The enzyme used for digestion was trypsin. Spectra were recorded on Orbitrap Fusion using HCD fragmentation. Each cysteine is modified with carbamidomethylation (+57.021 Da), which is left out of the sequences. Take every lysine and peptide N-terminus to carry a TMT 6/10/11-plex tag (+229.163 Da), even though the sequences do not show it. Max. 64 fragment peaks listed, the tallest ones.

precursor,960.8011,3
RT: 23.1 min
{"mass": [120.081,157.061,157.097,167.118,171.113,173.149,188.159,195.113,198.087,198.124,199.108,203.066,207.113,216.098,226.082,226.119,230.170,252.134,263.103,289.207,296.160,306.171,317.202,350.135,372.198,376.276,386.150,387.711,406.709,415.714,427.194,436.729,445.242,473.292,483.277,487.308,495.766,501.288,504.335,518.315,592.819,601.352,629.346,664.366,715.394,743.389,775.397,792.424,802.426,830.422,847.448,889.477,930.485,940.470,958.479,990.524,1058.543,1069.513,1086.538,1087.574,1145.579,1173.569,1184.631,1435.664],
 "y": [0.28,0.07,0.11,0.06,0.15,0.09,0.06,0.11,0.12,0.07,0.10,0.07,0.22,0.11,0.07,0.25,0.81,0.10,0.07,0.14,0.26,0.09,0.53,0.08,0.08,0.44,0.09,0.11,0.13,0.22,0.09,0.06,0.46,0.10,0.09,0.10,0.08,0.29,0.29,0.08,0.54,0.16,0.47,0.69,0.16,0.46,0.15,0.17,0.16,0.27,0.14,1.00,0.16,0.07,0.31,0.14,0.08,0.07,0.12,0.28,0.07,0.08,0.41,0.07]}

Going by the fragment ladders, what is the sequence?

With m/z 960.8011 and charge 3+, the precursor has a neutral mass of 2879.381 Da.

y ladder (C-terminus first), start = water + proton (19.018):
y1 376.276: +357.258 = K(+229.16)
y2 504.335: +128.059 = Q
y3 664.366: +160.031 = C(+57.02)
y4 792.424: +128.058 = Q
y5 889.477: +97.053 = P
y6 990.524: +101.047 = T
y7 1087.574: +97.050 = P
y8 1184.631: +97.057 = P
Delta mass, final y ion to intact peptide (MH+): 1695.76 = a gap of unknown composition

b series | from N-terminus | start H+ (1.007):
b1 317.202: +316.195 = S with the terminal +229.16
b3 501.288: +184.086 = a gap that may be P + S (this step gives no order)
b4 629.346: +128.058 = Q
b5 743.389: +114.043 = N
b6 830.422: +87.033 = S
b7 958.479: +128.057 = Q
b8 1086.538: +128.059 = Q
b9 1173.569: +87.031 = S
b11 1435.664: +262.095 = a gap that may be D + F, or M + M (this step gives no order)

Between the cleavages of b 1435.664 and y 1184.631, by the precursor mass: 261.10 = a gap that may be F + N (this step gives no order)

Reading, N- to C-terminus: S[184.086 Da]QNSQQS[262.095 Da][261.10 Da]PPTPQCQK (unresolved stretches are given as masses).

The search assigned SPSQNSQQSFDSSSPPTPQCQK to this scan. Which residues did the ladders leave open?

PS weighs 184.085, for the gap of 184.086.
FD weighs 262.095, for the gap of 262.095.
SSS weighs 261.096, for the gap of 261.10.
Peptide mass: 2879.376 Da (calculated).

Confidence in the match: 99%
Matched peaks:
m/z 376.276: y1
m/z 504.335: y2
m/z 664.366: y3
m/z 792.424: y4
m/z 889.477: y5
m/z 445.242: y5++
m/z 990.524: y6
m/z 495.766: y6++
m/z 1087.574: y7
m/z 1184.631: y8
m/z 592.819: y8++
m/z 1069.513: y17++
m/z 317.202: b1
m/z 501.288: b3
m/z 629.346: b4
m/z 743.389: b5
m/z 830.422: b6
m/z 958.479: b7
m/z 1086.538: b8
m/z 1173.569: b9
m/z 1435.664: b11
m/z 487.308: y2-NH3
m/z 775.397: y4-NH3
m/z 436.729: y5-NH3++
m/z 483.277: b3-H2O
m/z 940.470: b7-H2O
m/z 289.207: a1
m/z 473.292: a3
m/z 601.352: a4
m/z 715.394: a5
m/z 802.426: a6
m/z 930.485: a7
m/z 1058.543: a8
m/z 1145.579: a9
m/z 167.118: internal PP-CO
m/z 171.113: internal PT-CO
m/z 195.113: internal PP
m/z 198.087: internal SQ-H2O
m/z 198.124: internal PQ-CO
m/z 199.108: internal PT
m/z 203.066: internal DS
m/z 216.098: internal SQ
m/z 226.119: internal PQ
m/z 263.103: internal FD
m/z 296.160: internal PPT
m/z 350.135: internal SFD
m/z 386.150: internal PQC
m/z 427.194: internal PSQN
m/z 120.081: imm. F
m/z 230.170: tag ion